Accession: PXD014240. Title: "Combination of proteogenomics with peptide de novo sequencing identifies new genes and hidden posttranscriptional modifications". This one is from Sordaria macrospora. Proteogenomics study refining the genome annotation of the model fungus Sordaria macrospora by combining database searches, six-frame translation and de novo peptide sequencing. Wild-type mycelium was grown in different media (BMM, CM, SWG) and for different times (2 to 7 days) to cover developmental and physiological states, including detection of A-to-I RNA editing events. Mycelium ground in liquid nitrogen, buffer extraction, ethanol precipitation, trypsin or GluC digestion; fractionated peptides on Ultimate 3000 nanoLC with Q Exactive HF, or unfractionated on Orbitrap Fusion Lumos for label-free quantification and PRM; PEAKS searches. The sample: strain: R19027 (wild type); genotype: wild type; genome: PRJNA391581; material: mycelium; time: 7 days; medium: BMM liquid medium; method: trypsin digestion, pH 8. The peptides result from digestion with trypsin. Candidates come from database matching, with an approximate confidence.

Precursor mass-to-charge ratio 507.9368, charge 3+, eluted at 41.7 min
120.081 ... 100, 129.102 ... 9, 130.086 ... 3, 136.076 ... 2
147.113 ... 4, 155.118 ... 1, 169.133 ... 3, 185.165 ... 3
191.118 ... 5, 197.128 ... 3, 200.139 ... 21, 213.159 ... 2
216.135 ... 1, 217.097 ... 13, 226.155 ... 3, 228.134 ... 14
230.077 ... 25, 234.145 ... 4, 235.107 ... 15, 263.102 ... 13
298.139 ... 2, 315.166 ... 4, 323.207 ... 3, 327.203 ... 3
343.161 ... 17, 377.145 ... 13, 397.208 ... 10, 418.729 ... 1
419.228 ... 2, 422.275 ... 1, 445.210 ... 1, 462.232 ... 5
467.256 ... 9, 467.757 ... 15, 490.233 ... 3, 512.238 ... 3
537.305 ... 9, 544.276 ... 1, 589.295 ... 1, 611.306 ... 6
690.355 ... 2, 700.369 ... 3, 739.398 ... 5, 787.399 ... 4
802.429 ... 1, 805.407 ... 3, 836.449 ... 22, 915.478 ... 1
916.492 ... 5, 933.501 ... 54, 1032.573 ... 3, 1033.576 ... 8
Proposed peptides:
1. FDNIVPPKVDYSK (high)
PTMs: none
Chemical formula: C71H108N16O21
Monoisotopic mass: 1520.7875 Da
Mass error: +0.7 ppm
Cleavages seen: 11 of 12
Source protein: alpha-amylase (SMACR_03618, A0A8S9A1M9)
Location: 146-158
Taxon: Sordaria macrospora
Neutral mass: 1520.789 Da
Peak annotations: 120.08 -> Imm-F, 129.10 -> y1-H2O, 130.09 -> y1-NH3, 136.08 -> Imm-Y, 147.11 -> y1, 169.13 -> VP-CO internal, 185.17 -> IV-CO internal, 197.13 -> VP internal, 200.14 -> NI-CO internal, 213.16 -> IV internal, 216.14 -> y2-H2O, 226.16 -> PK internal, 228.13 -> NI internal, 230.08 -> DN internal, 234.15 -> y2, 235.11 -> a2, 263.10 -> b2, 323.21 -> PPK internal, 327.20 -> NIV internal, 343.16 -> DNI internal, 377.15 -> b3, 397.21 -> y3, 418.73 -> y7++, 422.28 -> VPPK internal, 462.23 -> a4, 467.26 -> y8++, 490.23 -> b4, 512.24 -> y4, 537.31 -> PPKVD internal, 589.30 -> b5, 611.31 -> y5, 700.37 -> PPKVDY internal, 739.40 -> y6, 836.45 -> y7, 933.50 -> y8, 1032.57 -> y9